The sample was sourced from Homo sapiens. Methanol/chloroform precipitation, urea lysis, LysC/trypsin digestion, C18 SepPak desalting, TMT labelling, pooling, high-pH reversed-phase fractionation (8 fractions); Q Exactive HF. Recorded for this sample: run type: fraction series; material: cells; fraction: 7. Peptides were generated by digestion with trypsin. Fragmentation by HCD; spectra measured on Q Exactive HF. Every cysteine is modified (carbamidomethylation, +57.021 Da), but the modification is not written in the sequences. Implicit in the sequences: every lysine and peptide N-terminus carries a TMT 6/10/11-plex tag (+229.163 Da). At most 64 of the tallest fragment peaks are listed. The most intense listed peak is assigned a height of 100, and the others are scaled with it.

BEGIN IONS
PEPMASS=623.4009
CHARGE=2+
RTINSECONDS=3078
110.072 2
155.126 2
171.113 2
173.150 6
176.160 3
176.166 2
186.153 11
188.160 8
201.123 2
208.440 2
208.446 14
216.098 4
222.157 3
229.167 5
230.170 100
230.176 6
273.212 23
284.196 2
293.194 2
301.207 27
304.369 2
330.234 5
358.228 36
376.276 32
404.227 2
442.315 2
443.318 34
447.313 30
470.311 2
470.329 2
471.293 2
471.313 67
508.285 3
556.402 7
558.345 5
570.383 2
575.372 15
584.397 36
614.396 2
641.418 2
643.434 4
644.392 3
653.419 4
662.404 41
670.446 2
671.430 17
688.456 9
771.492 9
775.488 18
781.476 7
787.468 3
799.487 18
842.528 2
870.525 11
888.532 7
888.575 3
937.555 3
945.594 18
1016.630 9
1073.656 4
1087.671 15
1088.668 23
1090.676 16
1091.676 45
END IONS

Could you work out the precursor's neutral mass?
Neutral mass = 2 × (m/z − 1.00728) = 1244.787 Da.

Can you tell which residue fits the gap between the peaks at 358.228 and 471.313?
The gap equals 113.085 and corresponds to leucine or isoleucine (L/I), which has a residue mass of 113.084.

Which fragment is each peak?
{"171.113": "GL internal", "201.123": "LS internal", "216.098": "SQ internal", "230.170": "cleaved tag", "273.212": "a1", "284.196": "GLL internal", "301.207": "b1", "330.234": "a2", "358.228": "b2", "376.276": "y1", "443.318": "a3", "447.313": "y2", "471.313": "b3", "556.402": "a4", "558.345": "y3-NH3", "575.372": "y3", "584.397": "b4", "614.396": "prec-H2O²⁺", "643.434": "a5", "644.392": "y4-H2O", "653.419": "b5-H2O", "662.404": "y4", "671.430": "b5", "771.492": "a6", "775.488": "y5", "781.476": "b6-H2O", "799.487": "b6", "842.528": "a7", "870.525": "b7", "888.575": "y6", "945.594": "y7"}

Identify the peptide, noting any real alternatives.
  AGLLSQAK (99%)

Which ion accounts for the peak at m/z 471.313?
At m/z 471.313: b3, corresponding to the first 3 residues (AGL), charge 1+.

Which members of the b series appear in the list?
b1, b2, b3, b4, b5, b6 and b7.

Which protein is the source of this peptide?
Exosome complex component MTR3 (EXOSC6, Q5RKV6), residues 43 to 50.

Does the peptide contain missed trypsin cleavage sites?
None were missed.